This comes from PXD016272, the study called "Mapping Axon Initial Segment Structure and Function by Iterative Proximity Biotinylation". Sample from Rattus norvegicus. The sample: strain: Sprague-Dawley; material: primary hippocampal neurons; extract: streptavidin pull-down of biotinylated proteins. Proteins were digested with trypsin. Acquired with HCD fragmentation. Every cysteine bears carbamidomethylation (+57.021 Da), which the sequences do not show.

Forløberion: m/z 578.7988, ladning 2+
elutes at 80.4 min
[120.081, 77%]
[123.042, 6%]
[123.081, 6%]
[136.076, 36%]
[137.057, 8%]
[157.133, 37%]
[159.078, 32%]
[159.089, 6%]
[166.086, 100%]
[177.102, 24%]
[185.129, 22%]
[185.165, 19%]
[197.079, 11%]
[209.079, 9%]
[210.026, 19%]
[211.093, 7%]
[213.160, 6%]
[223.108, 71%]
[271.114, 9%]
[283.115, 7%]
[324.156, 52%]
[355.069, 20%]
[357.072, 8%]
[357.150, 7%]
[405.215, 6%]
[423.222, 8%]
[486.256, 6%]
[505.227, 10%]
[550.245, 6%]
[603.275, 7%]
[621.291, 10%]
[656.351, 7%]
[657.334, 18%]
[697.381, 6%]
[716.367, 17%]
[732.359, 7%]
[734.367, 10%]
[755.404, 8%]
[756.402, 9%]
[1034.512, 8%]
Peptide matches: {"ALYGDTLVTGF": 0.99}
Modifications: none | Monoisotopic mass: 1155.5812 Da | Explained intensity: 68% | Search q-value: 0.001 | Cleavage: one end was not made by the enzyme
Ions assigned: 166.09 y1, 223.11 y2, 324.16 y3, 423.22 y4, 185.13 b2, 405.22 b4, 621.29 b6, 734.37 b7, 603.28 b6-18, 716.37 b7-18, 157.13 a2, 159.08 internal TG, 185.17 internal LV-28, 213.16 internal LV, 120.08 imm. F, 136.08 imm. Y